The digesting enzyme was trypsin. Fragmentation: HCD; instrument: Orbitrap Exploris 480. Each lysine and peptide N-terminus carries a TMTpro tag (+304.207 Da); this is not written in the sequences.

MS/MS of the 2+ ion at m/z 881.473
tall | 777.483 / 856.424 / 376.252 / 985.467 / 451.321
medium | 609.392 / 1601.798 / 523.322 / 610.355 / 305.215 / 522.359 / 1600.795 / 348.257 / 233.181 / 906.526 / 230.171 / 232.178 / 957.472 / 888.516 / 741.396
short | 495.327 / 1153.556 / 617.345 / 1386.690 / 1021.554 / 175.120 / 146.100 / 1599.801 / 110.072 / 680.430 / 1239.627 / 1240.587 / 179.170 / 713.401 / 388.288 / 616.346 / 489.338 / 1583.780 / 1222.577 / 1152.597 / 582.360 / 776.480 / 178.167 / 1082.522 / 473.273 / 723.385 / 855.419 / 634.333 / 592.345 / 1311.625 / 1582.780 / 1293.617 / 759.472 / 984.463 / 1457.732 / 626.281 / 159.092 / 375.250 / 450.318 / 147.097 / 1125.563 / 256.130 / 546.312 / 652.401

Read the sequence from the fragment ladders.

Taking the precursor at m/z 881.473 with its charge of 2+, we get a neutral mass of 1760.931 Da.

y ions, from the C-terminus, starting at water plus a proton (19.018):
y1 451.321: +432.303 = K(+304.21)
y2 522.359: +71.038 = A
y3 609.392: +87.033 = S
y4 680.430: +71.038 = A
y5 777.483: +97.053 = P
y6 906.526: +129.043 = E
y7 1021.554: +115.028 = D
y8 1152.597: +131.043 = M
y9 1239.627: +87.030 = S
y10 1386.690: +147.063 = F
Step from the final y ion to the whole peptide (MH+): 375.25 = A with the terminal +304.21

We read the b series from the N-terminus, starting from a proton (1.007):
b1 376.252: +375.245 = A with the terminal +304.21
b2 523.322: +147.070 = F
b3 610.355: +87.033 = S
b4 741.396: +131.041 = M
b5 856.424: +115.028 = D
b6 985.467: +129.043 = E
b7 1082.522: +97.055 = P
b8 1153.556: +71.034 = A
b9 1240.587: +87.031 = S
b10 1311.625: +71.038 = A
MH+ minus water minus the last b ion: 432.30 = K(+304.21)

The peptide comes out as AFSMDEPASAK, calculated mass 1760.926 Da.

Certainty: very high
Assignments:
451.321: y1
522.359: y2
609.392: y3
680.430: y4
777.483: y5
906.526: y6
1021.554: y7
1152.597: y8
1239.627: y9
1386.690: y10
376.252: b1
523.322: b2
610.355: b3
741.396: b4
856.424: b5
985.467: b6
1082.522: b7
1153.556: b8
1240.587: b9
1311.625: b10
759.472: y5-H2O
888.516: y6-H2O
592.345: b3-H2O
723.385: b4-H2O
1222.577: b9-H2O
1293.617: b10-H2O
348.257: a1
495.327: a2
582.360: a3
713.401: a4
957.472: a6
1125.563: a8
256.130: internal PAS
305.215: tag ion